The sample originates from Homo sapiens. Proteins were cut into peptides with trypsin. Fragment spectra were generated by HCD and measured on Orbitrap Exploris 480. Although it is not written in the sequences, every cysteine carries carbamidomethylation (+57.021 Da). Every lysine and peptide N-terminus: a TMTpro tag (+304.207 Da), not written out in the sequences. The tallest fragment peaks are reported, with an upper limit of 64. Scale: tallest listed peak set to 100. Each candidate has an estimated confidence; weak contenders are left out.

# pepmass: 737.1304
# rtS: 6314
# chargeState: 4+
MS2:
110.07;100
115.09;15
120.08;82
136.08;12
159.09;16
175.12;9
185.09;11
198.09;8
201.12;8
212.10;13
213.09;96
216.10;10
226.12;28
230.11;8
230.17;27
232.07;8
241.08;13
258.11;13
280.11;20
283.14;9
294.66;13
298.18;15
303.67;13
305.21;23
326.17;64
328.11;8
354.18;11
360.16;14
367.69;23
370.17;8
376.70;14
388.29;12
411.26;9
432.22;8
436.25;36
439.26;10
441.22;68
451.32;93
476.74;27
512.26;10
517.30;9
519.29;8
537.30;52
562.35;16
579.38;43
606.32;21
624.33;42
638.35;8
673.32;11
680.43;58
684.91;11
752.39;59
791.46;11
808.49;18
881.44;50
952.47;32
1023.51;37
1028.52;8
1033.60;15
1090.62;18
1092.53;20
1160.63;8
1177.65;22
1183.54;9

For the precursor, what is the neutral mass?
With 1.00728 as the proton mass, (m/z − 1.00728) × 4 = 2944.492 Da.

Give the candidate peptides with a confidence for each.
MTSQEAACFPDIISGPQQTQK - confident

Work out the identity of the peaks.
120.08 = imm. F, 185.09 = int(PD-CO), 198.09 = int(SQ-H2O), 201.12 = int(IS), 212.10 = int(QT-H2O), 213.09 = int(PD), 216.10 = int(SQ), 226.12 = int(PQ), 230.11 = int(QT), 232.07 = int(AC), 258.11 = int(QE), 283.14 = int(GPQ), 305.21 = tag ion, 326.17 = int(PDI), 354.18 = int(PQQ), 360.16 = int(FPD), 370.17 = int(SGPQ), 436.25 = b1, 439.26 = int(PDII), 451.32 = y1, 517.30 = y6++, 519.29 = b2-H2O, 537.30 = b2, 562.35 = y2-NH3, 579.38 = y2, 606.32 = b3-H2O, 624.33 = b3, 680.43 = y3, 752.39 = b4, 791.46 = y4-NH3, 808.49 = y4, 881.44 = b5, 952.47 = b6, 1023.51 = b7, 1033.60 = y6, 1090.62 = y7, 1160.63 = y8-NH3, 1177.65 = y8, 1183.54 = b8

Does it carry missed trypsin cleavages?
Missed cleavages: none.

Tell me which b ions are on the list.
b1, b2, b3, b4, b5, b6, b7 and b8.

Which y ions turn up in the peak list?
y1, y2, y3, y4, y6, y7 and y8.